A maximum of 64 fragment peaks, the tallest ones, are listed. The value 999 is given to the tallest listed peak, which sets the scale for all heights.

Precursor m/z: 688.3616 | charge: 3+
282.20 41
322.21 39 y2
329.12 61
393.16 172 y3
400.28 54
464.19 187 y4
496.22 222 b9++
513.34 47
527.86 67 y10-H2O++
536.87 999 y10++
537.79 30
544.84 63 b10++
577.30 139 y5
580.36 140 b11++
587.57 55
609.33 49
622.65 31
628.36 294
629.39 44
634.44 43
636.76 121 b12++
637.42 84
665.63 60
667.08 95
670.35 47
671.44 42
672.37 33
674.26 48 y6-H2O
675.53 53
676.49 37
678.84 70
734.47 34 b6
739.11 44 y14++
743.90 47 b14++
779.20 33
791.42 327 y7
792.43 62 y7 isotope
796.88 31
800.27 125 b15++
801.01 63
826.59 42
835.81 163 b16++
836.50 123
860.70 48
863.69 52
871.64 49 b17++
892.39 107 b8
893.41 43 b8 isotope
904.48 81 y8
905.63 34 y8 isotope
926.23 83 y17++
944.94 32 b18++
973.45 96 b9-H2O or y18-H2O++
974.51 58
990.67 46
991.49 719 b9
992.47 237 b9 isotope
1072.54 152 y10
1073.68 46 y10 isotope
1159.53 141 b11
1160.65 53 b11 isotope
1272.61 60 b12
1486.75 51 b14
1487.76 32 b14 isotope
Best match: VLMQDFTGVPAIVDLAAM(ox)R
Match confidence: 99%
Next best: nothing close
Monoisotopic mass: 2062.0591 Da | Measured neutral mass: 2062.063 Da | Residues the ladder does not order: V1-L2, M3-D5, T7-G8, V13-D14

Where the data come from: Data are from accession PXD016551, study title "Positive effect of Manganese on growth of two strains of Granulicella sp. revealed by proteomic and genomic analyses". Organism of origin: Granulicella sp. The sample: strain: 5B5; genome: CP046444; material: cells (cytosolic protein extract); time: day 4 of growth; medium: PSYL5 medium. The peptides result from digestion with trypsin. Note that the data were acquired on LTQ Orbitrap Velos with CID fragmentation. Low-resolution MS/MS; allow 0.5 m/z on fragment masses.